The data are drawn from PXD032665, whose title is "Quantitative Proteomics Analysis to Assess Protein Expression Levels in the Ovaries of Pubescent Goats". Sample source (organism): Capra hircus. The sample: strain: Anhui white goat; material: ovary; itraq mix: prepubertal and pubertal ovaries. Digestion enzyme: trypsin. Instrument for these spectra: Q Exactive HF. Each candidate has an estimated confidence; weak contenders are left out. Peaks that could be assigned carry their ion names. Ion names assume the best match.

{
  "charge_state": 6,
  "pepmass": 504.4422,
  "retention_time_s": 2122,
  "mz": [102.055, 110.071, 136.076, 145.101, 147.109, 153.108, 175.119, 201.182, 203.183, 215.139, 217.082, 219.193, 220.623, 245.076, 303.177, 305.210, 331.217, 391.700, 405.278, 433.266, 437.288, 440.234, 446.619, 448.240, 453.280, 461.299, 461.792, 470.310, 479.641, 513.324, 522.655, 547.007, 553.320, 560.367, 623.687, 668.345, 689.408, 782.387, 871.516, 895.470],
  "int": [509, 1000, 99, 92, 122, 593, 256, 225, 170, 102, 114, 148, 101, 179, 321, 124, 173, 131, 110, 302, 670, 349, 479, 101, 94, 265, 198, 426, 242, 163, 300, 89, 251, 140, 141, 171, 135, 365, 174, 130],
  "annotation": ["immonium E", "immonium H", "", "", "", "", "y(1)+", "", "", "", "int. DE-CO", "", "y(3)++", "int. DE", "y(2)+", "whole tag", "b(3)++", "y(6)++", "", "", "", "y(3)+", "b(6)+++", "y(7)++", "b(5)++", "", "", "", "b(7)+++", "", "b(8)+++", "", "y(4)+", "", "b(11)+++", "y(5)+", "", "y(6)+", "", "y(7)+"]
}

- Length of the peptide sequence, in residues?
  20 residues long.

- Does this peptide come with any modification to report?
  Yes, namely an iTRAQ 8-plex tag on the N-terminus and an iTRAQ 8-plex tag on K6.

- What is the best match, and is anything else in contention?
  [iTRAQ8plex]-SIRPFK[iTRAQ8plex]VETSDEEINDLHQR [99%]

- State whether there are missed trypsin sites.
  1 found, after K6.